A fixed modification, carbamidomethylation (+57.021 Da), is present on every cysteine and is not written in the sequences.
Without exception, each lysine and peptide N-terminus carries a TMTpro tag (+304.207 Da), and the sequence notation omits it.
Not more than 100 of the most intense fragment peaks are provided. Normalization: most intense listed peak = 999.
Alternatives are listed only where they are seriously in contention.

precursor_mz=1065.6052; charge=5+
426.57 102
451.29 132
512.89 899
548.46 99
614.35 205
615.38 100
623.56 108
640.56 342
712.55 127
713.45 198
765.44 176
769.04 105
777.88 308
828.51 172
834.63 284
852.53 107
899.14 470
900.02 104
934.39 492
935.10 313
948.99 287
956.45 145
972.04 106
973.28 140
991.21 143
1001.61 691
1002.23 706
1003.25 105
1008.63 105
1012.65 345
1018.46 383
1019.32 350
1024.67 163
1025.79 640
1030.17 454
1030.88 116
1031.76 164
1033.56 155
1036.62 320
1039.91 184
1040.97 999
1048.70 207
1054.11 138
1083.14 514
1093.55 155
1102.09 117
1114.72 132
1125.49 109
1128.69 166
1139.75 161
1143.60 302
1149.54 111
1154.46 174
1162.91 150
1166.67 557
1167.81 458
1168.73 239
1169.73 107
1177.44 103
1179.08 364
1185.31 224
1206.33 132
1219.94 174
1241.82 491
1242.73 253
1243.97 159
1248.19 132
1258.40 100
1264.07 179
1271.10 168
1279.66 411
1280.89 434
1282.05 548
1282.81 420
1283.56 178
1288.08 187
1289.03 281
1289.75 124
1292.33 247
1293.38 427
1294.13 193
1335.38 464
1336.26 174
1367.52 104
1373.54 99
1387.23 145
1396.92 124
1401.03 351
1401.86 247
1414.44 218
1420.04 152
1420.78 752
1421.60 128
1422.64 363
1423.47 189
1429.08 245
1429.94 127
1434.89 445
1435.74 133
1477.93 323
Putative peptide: KDGN(deam)ASGTTLLEALDCILPPTRPTDKPLRLPLQDVYK
Est. probability: 0.95
PTMs: deamidation on N4 | Elemental formula: C213[13C]28H400N52[15N]8O70S | Precursor mass error: -2.1 ppm | Matched intensity: 26% | Neutral mass: 5322.990 Da
Identified fragments: [(451.29, "y1"), (614.35, "y2"), (713.45, "y3"), (828.51, "y4"), (956.45, "y5"), (1166.67, "y7"), (1279.66, "y8"), (640.56, "y8++"), (1373.54, "y18++"), (852.53, "b2"), (1024.67, "b4"), (512.89, "b4++"), (548.46, "b5++"), (777.88, "b10++"), (899.14, "b12++"), (991.21, "b14++"), (1048.70, "b15++"), (1128.69, "b16++"), (1185.31, "b17++"), (1241.82, "b18++"), (1083.14, "b25+++"), (834.63, "b11++ or b2-H2O"), (615.38, "y2 M+1"), (1167.81, "y7 M+1")]

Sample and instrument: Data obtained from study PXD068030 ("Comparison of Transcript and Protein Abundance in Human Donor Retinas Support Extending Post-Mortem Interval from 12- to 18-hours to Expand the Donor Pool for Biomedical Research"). Species: Homo sapiens. Sample conditions: material: retina (macular punch inferior to fovea); mixed in multiplex: post-mortem interval 12 h and 18 h, 7 donors; fraction: high pH fraction 35% acetonitrile. The digest was prepared with trypsin. Run on Orbitrap Eclipse, fragmented with CID. Fragment tolerance: 0.5 m/z.